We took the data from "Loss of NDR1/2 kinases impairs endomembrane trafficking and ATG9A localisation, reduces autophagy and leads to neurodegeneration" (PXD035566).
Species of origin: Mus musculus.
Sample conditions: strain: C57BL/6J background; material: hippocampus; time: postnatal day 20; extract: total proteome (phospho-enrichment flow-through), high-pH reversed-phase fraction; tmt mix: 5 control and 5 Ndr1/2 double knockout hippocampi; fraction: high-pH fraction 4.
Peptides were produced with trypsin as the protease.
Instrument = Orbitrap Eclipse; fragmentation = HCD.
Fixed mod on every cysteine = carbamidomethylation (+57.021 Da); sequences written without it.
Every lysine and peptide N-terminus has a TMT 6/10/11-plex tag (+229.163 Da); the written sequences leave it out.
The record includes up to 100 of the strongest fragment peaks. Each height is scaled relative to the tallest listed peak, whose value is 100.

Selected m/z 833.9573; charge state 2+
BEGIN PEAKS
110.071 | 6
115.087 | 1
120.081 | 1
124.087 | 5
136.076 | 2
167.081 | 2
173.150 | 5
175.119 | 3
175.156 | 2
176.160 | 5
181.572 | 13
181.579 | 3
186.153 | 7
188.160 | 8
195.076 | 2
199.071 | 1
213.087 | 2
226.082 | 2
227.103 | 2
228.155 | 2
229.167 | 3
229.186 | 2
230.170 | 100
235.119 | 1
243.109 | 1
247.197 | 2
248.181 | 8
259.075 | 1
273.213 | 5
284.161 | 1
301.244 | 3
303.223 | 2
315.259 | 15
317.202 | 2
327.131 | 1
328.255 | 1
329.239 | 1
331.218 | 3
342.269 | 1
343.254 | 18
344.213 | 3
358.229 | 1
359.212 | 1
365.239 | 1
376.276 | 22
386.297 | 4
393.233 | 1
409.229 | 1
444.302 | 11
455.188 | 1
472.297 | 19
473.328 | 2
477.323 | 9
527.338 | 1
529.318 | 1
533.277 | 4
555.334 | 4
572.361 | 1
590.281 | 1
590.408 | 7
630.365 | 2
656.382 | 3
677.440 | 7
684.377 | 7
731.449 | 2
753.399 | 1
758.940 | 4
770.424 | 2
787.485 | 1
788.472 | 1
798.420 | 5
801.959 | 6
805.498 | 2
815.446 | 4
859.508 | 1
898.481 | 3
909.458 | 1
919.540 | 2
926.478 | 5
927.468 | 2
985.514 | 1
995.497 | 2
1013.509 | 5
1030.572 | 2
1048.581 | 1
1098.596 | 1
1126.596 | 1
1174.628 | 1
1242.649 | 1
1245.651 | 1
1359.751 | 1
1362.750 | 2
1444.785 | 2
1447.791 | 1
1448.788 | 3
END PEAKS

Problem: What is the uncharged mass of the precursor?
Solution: The expression (m/z − 1.00728) × 2 evaluates to 1665.900 Da.

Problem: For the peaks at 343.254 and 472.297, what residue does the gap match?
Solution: They sit 129.043 apart, and that matches glutamate (E) (residue mass 129.043).

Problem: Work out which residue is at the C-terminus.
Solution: K (lysine).

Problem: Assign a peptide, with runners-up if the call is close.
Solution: LEM[Oxidation]ENQSLTK
Posterior probability: 0.99
Could also be: none in contention

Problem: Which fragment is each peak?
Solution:
- 230.170: whole tag
- 315.259: a1
- 343.254: b1
- 376.276: y1
- 444.302: a2
- 472.297: b2
- 477.323: y2
- 555.334: b3-CH4SO
- 590.408: y3
- 677.440: y4
- 684.377: b4-CH4SO
- 787.485: y5-H2O
- 788.472: y5-NH3
- 798.420: b5-CH4SO
- 801.959: p-CH4SO 2+
- 805.498: y5
- 919.540: y6
- 926.478: b6-CH4SO
- 1013.509: b7-CH4SO
- 1030.572: y7-H2O
- 1048.581: y7
- 1126.596: b8-CH4SO

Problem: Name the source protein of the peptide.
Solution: Girdin (Ccdc88a, Q5SNZ0), residues 465 to 474.

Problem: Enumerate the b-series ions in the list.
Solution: b1 and b2.